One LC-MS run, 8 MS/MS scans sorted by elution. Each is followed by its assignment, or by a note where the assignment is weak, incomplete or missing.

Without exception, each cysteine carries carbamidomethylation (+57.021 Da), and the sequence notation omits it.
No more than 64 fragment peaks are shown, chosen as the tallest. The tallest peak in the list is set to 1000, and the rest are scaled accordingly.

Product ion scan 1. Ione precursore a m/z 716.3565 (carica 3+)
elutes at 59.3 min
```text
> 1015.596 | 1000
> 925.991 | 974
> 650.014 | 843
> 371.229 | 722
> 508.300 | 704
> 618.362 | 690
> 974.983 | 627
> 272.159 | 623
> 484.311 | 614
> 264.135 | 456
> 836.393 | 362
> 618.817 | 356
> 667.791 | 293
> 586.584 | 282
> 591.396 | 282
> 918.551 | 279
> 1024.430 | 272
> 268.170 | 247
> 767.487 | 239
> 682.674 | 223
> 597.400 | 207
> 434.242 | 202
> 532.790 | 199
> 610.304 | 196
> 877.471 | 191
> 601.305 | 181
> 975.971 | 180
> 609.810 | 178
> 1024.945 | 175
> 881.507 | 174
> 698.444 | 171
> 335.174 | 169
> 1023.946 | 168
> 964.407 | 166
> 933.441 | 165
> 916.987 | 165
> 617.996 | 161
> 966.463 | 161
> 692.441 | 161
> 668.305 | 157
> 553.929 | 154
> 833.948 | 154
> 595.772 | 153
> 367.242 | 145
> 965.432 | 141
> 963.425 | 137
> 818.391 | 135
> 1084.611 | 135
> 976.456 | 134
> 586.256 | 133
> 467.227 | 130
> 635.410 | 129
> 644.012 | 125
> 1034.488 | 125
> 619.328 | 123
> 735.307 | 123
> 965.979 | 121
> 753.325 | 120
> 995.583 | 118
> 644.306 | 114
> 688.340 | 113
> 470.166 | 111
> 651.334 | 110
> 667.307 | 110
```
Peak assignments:
- 591.396: y5
- 692.441: y6 +T
- 918.551: y8 +PE
- 1015.596: y9 +P
- 508.300: y9²⁺
- 974.983: y18²⁺
- 682.674: y19³⁺ +P
- 933.441: b18²⁺
- 1084.611: y10-H3PO4
- 833.948: y16-H3PO4²⁺
- 877.471: y17-H3PO4²⁺
- 925.991: y18-H3PO4²⁺
- 965.979: y18-H2O²⁺
- 966.463: y18-NH3²⁺
- 1034.488: b11-H3PO4
- 268.170: a3
Best candidate: TPPSTTVGSHS(+79.97)PPETPVLTR(+6.02)
Chance of being right: 0.50
Lower-ranked matches: TPPSTT(+79.97)VGSHSPPETPVLTR(+6.02) 0.15; TPPSTTVGS(+79.97)HSPPETPVLTR(+6.02) 0.15; TPPST(+79.97)TVGSHSPPETPVLTR(+6.02) 0.05
Taxon: Homo sapiens

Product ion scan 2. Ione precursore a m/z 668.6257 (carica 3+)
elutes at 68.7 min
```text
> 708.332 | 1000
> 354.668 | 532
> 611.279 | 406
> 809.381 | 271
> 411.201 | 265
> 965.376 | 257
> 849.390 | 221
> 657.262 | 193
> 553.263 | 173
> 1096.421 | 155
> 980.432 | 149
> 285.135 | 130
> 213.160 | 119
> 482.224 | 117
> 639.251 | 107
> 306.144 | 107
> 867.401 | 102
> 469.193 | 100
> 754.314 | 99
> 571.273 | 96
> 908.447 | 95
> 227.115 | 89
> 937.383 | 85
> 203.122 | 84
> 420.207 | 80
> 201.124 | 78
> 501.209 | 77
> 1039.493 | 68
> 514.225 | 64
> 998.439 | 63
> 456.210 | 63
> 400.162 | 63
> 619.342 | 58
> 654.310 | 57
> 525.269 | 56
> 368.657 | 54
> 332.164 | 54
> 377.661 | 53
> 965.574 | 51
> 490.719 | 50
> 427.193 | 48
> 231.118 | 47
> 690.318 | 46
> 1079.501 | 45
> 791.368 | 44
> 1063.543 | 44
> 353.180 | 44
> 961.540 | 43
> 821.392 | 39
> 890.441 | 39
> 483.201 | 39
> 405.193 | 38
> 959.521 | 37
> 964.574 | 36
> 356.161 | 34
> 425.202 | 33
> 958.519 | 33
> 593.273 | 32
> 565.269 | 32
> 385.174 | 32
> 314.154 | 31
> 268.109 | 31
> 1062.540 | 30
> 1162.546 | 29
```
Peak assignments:
- 227.115: y2 +AH
- 356.161: y3 +E
- 427.193: y4 +A
- 514.225: y5 +S
- 611.279: y6 +P
- 306.144: y6²⁺
- 708.332: y7 +P
- 354.668: y7²⁺
- 809.381: y8 +T
- 405.193: y8²⁺
- 908.447: y9 +V
- 1039.493: y10 +M
- 285.135: b2 +FH
- 400.162: b3 +D
- 501.209: b4 +T
- 965.376: b8
- 1096.421: b9 +M
- 593.273: y6-H2O
- 690.318: y7-H2O
- 791.368: y8-H2O
- 890.441: y9-H2O
- 657.262: b6-H3PO4
- 754.314: b7-H3PO4
- 377.661: b7-H3PO4²⁺
- 867.401: b8-H3PO4
- 998.439: b9-H3PO4
- 937.383: a8
- 201.124: int(VT)
- 203.122: int(MV-CO)
- 231.118: int(MV)
- 314.154: int(MVT-H2O)
- 332.164: int(MVT)
- 353.180: int(PPSA)
- 385.174: int(PSAE)
- 456.210: int(PSAEA)
- 482.224: int(PPSAE)
- 553.263: int(PPSAEA)
Best candidate: FHDTSS(+79.97)PLMVTPPSAEAH
Chance of being right: 0.70
Lower-ranked matches: FHDTS(+79.97)SPLMVTPPSAEAH 0.25
Taxon: Homo sapiens

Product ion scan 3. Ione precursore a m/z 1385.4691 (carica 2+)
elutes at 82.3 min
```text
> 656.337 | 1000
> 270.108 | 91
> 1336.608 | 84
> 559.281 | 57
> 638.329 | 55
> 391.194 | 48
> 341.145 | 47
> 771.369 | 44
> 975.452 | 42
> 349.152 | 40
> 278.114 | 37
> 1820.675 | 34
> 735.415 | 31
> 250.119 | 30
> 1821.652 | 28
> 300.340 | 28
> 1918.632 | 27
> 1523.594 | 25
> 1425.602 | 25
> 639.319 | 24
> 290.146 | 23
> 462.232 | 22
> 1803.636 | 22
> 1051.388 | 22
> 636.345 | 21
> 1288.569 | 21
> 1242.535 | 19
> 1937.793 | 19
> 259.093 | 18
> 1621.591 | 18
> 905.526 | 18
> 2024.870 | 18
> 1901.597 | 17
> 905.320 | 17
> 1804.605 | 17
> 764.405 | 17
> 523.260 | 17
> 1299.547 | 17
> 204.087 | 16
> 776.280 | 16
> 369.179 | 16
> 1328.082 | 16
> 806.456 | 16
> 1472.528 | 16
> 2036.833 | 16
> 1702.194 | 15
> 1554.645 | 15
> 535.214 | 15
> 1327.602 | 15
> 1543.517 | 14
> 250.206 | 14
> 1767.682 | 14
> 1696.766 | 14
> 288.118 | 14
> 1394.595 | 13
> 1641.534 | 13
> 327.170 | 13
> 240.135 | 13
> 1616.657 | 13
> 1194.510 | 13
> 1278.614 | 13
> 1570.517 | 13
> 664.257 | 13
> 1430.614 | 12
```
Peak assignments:
- 290.146: y2 +DR
- 391.194: y3 +T
- 462.232: y4 +A
- 559.281: y5 +P
- 656.337: y6 +P
- 771.369: y7 +D
- 975.452: y9 +GF
- 278.114: b2 +NY
- 349.152: b3 +A
- 535.214: b5 +GE
- 664.257: b6 +E
- 1051.388: b9 +EEE
- 638.329: y6-H2O
- 776.280: b7-NH3
- 905.320: b8-NH3
- 1901.597: b17-H3PO4
- 250.119: a2
- 259.093: int(EE)
- 270.108: int(ATD-H2O)
- 288.118: int(ATD)
Best candidate: NYAGEEEEEGS(+79.97)GS(+79.97)S(+79.97)EGFDPPATDR
Chance of being right: 0.95
Lower-ranked matches: -
Calculated monoisotopic mass: 2768.9042 Da | Matched intensity: 65% | Bonds covered: 12 of 23 | Taxon: Homo sapiens

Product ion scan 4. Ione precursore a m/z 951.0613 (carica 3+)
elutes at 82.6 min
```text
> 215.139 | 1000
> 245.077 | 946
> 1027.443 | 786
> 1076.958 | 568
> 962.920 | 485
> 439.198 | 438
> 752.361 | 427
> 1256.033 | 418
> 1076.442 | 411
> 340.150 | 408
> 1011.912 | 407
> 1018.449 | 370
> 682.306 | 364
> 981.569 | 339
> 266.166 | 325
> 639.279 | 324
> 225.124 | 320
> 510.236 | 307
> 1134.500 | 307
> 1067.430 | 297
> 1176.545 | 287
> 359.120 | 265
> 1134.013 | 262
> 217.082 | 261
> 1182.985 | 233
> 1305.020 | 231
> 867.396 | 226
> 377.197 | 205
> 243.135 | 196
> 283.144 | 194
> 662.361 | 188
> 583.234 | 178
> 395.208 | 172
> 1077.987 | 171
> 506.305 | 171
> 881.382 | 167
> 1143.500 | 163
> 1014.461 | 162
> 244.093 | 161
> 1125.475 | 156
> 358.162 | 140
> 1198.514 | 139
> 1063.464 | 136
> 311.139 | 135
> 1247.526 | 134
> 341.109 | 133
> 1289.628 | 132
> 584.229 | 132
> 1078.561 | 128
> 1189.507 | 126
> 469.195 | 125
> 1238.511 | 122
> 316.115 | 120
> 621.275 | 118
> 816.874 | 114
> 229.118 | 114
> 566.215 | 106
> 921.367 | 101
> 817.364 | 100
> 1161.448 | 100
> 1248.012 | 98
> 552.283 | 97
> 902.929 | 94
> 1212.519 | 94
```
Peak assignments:
- 266.166: y2 +DK(+4.03)
- 395.208: y3 +E
- 510.236: y4 +D
- 639.279: y5 +E
- 752.361: y6 +I
- 867.396: y7 +D
- 1014.461: y8 +F
- 1143.500: y9 +E
- 1011.912: y15²⁺
- 1076.442: y16²⁺ +E
- 1182.985: y18²⁺ +NV
- 1305.020: y20²⁺ +DE
- 243.135: b2 +EL
- 358.162: b3 +D
- 377.197: y3-H2O
- 311.139: y5-H2O²⁺
- 1212.519: y10-H3PO4
- 816.874: y13-H3PO4²⁺
- 921.367: y14-H2O²⁺
- 962.920: y15-H3PO4²⁺
- 1027.443: y16-H3PO4²⁺
- 1067.430: y16-H2O²⁺
- 1198.514: y19-H3PO4²⁺
- 1238.511: y19-H2O²⁺
- 1256.033: y20-H3PO4²⁺
- 225.124: b2-H2O
- 340.150: b3-H2O
- 469.195: b4-H2O
- 583.234: b5-H2O
- 682.306: b6-H2O
- 215.139: a2
- 217.082: int(DE-CO)
- 229.118: int(LD)
- 244.093: int(EN)
- 245.077: int(DE)
- 341.109: int(DEN-H2O)
- 359.120: int(DEN)
Best candidate: ELDENVEYEER(+6.02)ES(+79.97)EFDIEDEDK(+4.03)
Chance of being right: 0.99
Lower-ranked matches: -
Calculated monoisotopic mass: 2850.1526 Da | Matched intensity: 68% | Bonds covered: 13 of 21 | Taxon: Homo sapiens

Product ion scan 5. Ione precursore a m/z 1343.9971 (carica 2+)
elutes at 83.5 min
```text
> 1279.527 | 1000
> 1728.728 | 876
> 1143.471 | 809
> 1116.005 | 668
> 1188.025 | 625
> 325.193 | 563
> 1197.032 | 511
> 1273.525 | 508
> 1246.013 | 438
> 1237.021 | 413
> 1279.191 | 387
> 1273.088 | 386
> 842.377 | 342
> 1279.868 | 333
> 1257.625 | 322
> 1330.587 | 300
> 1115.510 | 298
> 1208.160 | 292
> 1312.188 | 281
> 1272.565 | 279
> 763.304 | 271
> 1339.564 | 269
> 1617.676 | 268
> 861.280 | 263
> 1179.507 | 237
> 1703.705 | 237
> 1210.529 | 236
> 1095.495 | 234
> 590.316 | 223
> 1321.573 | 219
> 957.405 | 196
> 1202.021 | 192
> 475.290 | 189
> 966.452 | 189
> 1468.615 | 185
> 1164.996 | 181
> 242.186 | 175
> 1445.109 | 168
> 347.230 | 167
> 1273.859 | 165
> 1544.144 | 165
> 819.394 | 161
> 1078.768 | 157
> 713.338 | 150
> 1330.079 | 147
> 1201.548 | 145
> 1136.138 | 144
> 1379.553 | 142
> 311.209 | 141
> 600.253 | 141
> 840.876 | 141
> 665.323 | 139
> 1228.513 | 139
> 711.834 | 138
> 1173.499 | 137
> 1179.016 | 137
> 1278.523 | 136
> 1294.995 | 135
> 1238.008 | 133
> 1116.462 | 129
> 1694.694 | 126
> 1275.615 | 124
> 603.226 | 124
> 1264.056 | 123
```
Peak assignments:
- 347.230: y3 +SIK
- 475.290: y4 +Q
- 590.316: y5 +D
- 819.394: y7 +ND
- 966.452: y8 +F
- 1095.495: y9 +E
- 1210.529: y10 +D
- 1339.564: y11 +E
- 1468.615: y12 +E
- 1728.728: y14 +PY
- 242.186: b2 +KL
- 861.280: b13²⁺
- 1321.573: y11-H2O
- 311.209: b3-H3PO4
- 1294.995: parent-H3PO4²⁺
Best candidate: KLS(+79.97)SS(+79.97)S(+79.97)EPYEEDEFNDDQSIK
Chance of being right: 0.40
Lower-ranked matches: KLS(+79.97)S(+79.97)SS(+79.97)EPYEEDEFNDDQSIK 0.30; KLS(+79.97)S(+79.97)S(+79.97)SEPYEEDEFNDDQSIK 0.15; KLSS(+79.97)S(+79.97)S(+79.97)EPYEEDEFNDDQSIK 0.10
Taxon: Homo sapiens

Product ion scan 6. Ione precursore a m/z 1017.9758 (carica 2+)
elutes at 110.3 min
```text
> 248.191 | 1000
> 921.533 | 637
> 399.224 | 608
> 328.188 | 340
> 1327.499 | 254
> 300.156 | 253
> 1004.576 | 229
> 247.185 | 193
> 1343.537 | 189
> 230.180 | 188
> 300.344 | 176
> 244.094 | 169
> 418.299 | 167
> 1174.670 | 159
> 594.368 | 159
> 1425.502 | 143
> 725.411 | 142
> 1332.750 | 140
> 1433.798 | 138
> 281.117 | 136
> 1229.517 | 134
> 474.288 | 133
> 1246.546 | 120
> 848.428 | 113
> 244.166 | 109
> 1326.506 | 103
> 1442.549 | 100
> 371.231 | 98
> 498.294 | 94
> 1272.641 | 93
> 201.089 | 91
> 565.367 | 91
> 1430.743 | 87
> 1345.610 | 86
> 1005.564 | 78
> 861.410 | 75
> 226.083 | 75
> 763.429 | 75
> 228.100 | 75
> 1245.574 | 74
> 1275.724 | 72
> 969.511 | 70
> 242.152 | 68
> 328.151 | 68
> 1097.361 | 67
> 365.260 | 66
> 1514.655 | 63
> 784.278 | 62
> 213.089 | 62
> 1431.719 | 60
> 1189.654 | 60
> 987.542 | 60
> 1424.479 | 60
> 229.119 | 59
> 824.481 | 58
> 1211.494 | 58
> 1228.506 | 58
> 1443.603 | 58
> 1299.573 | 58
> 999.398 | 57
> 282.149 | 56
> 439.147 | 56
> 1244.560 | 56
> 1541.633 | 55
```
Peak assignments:
- 365.260: y3 +ALR(+6.02)
- 594.368: y5 +TQ
- 725.411: y6 +M
- 824.481: y7 +V
- 921.533: y8 +P
- 1272.641: y11 +GLT(+79.97)
- 1430.743: y13 +GT
- 244.094: b2 +EN
- 1004.576: y9-H3PO4
- 1174.670: y11-H3PO4
- 1275.724: y12-H3PO4
- 1332.750: y13-H3PO4
- 1433.798: y14-H3PO4
- 226.083: b2-H2O
Best candidate: ENMETGTGLT(+79.97)PVMTQALR(+6.02)
Chance of being right: 0.99
Lower-ranked matches: -
Calculated monoisotopic mass: 2033.9259 Da | Matched intensity: 25% | Bonds covered: 8 of 17 | Taxon: Homo sapiens

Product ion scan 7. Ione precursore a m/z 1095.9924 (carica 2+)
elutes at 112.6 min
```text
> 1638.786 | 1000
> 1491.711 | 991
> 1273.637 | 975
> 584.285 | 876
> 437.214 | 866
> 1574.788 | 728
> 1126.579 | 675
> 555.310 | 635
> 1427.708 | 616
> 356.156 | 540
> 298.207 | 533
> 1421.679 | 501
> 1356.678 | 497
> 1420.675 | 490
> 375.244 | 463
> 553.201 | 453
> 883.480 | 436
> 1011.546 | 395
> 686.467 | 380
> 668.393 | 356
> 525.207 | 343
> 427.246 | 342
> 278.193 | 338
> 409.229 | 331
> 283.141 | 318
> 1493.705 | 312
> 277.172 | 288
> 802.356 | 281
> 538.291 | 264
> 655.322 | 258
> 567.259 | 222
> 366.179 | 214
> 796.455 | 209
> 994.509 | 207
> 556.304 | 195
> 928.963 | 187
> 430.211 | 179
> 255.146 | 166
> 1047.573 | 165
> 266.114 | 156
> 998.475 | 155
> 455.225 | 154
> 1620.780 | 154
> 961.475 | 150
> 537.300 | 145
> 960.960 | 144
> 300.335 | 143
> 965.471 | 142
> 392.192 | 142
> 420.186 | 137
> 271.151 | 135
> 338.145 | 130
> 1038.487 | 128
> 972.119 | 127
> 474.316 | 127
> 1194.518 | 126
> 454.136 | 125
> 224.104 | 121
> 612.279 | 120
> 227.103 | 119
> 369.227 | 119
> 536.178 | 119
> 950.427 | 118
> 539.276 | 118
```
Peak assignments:
- 298.207: y2 +FK(+4.03)
- 427.246: y3 +E
- 555.310: y4 +Q
- 668.393: y5 +I
- 796.455: y6 +Q
- 883.480: y7 +S
- 1011.546: y8 +Q
- 1126.579: y9 +D
- 1273.637: y10 +F
- 1420.675: y11 +M(+15.99)
- 1491.711: y12 +A
- 1638.786: y13 +F
- 454.136: b4
- 553.201: b5 +V
- 537.300: y4-H2O
- 538.291: y4-NH3
- 994.509: y8-NH3
- 1356.678: y11-CH4SO
- 1427.708: y12-CH4SO
- 1574.788: y13-CH4SO
- 1620.780: y13-H2O
- 960.960: y16-H3PO4²⁺
- 356.156: b4-H3PO4
- 455.225: b5-H3PO4
- 536.178: b5-NH3
- 525.207: a5
- 1421.679: y11+i
Best candidate: ATS(+79.97)NVFAM(+15.99)FDQSQIQEFK(+4.03)
Chance of being right: 0.80
Lower-ranked matches: AT(+79.97)SNVFAM(+15.99)FDQSQIQEFK(+4.03) 0.15

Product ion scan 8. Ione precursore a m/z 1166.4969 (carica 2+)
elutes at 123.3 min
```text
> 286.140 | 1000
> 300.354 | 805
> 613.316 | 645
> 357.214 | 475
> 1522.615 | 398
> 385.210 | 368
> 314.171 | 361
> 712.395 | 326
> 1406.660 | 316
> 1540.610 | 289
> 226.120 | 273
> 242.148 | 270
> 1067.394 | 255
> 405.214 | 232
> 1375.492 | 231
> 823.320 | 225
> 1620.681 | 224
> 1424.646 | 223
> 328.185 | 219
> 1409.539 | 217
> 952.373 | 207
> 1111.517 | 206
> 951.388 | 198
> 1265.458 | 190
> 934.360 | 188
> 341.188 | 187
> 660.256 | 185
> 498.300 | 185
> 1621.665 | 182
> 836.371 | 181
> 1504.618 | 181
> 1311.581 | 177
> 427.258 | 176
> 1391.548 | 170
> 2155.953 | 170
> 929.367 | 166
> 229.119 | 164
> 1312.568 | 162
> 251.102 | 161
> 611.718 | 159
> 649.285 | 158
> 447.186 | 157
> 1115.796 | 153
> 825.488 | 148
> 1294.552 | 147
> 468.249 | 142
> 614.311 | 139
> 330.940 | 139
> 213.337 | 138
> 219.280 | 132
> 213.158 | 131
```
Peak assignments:
- 447.186: y3 +S(+79.97)EK(+4.03)
- 286.140: b3 +VAD
- 385.210: b4 +V
- 498.300: b5 +L
- 613.316: b6 +D
- 712.395: b7 +V
- 825.488: b8 +L
- 660.256: y6-H3PO4
- 823.320: y7-H3PO4
- 952.373: y8-H3PO4
- 1067.394: y9-H3PO4
- 1375.492: y11-H2O
- 1409.539: y12-H3PO4
- 1522.615: y13-H3PO4
- 1621.665: y14-H3PO4
- 427.258: int(VLDV)
Best candidate: VADVLDVLNEVDEYSGS(+79.97)S(+79.97)EK(+4.03)
Chance of being right: 0.50
Lower-ranked matches: VADVLDVLNEVDEYS(+79.97)GSS(+79.97)EK(+4.03) 0.35; VADVLDVLNEVDEYS(+79.97)GS(+79.97)SEK(+4.03) 0.10
Taxon: Homo sapiens

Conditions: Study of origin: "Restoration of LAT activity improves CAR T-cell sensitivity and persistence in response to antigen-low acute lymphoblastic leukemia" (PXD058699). The sample was obtained from Homo sapiens. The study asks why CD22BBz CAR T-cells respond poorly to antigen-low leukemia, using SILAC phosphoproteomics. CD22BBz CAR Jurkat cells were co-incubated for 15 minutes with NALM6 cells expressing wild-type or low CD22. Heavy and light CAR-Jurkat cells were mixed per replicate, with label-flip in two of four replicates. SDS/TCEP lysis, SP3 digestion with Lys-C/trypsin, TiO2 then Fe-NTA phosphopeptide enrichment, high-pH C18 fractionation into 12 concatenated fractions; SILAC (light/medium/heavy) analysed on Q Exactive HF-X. Protein cleavage by trypsin. Fragmentation was carried out by HCD, with Q Exactive HF-X as the instrument.